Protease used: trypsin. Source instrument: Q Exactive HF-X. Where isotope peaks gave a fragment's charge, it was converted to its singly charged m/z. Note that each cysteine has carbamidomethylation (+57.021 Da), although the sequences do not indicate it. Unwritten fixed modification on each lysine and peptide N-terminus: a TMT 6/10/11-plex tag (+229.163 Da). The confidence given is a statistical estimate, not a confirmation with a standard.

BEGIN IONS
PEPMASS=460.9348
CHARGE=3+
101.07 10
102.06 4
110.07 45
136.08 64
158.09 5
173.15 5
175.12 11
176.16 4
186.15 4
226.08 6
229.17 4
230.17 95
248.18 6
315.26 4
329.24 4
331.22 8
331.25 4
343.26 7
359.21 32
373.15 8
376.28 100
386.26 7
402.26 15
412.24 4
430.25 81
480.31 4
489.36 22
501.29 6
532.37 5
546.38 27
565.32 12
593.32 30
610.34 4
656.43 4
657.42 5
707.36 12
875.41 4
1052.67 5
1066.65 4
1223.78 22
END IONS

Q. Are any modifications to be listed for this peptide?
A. Negative.

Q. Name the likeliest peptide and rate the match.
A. EAYNQGLK
Match confidence: 0.99

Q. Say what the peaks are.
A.
101.07,imm(Q)
102.06,imm(E)
136.08,imm(Y)
230.17,whole tag
331.22,a1
359.21,b1
376.28,y1
402.26,a2
412.24,b2-H2O
430.25,b2
489.36,y2
546.38,y3
565.32,a3
593.32,b3
656.43,y4-H2O
657.42,y4-NH3
707.36,b4
875.41,b6-NH3

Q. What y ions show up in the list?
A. y1, y2 and y3.

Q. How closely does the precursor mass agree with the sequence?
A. The expected m/z is 460.9344, making the error +0.8 ppm.

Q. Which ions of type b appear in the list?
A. b1, b2, b3 and b4.

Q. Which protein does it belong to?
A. Pre-mRNA-processing factor 6 (PRPF6, O94906), residues 730 to 737.